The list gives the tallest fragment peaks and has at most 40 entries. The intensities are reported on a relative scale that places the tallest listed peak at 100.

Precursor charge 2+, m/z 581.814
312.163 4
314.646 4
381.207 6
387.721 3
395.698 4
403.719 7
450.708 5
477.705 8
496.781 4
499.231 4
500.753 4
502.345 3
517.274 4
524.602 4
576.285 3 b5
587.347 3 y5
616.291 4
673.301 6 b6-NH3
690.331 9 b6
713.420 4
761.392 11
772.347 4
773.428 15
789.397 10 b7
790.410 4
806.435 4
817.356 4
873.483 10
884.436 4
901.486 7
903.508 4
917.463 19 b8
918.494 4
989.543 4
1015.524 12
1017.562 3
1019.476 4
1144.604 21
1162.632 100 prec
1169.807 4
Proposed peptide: GNRFTNVQVK (90%)
Modified residues: none; Calculated monoisotopic mass: 1161.6255 Da; Cleavages seen: 4 of 9; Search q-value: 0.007; Observed mass: 1161.613 Da; Residues whose order the peaks leave open: G1-T5, V9-K10

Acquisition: The proteins had been digested by trypsin. Tandem mass spectra were obtained on timsTOF Pro.